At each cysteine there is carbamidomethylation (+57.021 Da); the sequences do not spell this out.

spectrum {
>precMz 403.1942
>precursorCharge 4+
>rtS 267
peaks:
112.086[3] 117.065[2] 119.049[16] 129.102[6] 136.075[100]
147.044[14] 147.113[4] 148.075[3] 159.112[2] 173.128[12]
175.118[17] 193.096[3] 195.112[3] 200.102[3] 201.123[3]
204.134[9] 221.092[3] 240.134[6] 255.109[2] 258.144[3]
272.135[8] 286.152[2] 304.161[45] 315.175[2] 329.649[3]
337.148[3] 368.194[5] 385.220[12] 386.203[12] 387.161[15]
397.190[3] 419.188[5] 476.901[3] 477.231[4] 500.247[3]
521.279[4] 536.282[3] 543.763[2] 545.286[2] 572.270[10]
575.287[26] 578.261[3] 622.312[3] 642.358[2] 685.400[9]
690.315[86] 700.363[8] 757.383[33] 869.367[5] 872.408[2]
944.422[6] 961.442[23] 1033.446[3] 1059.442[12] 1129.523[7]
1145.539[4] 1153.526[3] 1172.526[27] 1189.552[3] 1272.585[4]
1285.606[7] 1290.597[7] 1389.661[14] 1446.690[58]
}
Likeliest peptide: YGSIIDRDDRDER (99%)
Modified residues: none
Theoretical neutral mass: 1608.7492 Da
Error: -0.9 ppm
Intensity explained: 71%
Order not shown by the fragments: S3-I4, I5-D6, R7-D8
Labelled peaks:
112.086  R-NH3 immonium
136.075  Y immonium
173.128  int. SI-CO
175.118  y1
193.096  a2
201.123  int. SI
221.092  b2
240.134  int. GSI-H2O
258.144  int. GSI
272.135  int. DR
286.152  y2-H2O
304.161  y2
337.148  y5-NH3++
385.220  int. IDR
387.161  int. DRD
397.190  y9+++
419.188  y3
500.247  int. IDRD
575.287  y4
690.315  y5
944.422  y7-NH3
961.442  y7
1059.442  y8-NH3
1172.526  y9-NH3
1189.552  y9
1285.606  y10-NH3
1389.661  y11
1446.690  y12

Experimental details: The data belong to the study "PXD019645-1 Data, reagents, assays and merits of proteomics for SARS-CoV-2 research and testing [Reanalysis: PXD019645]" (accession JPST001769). The peptides result from digestion with trypsin. MS/MS acquired on Orbitrap Fusion Lumos.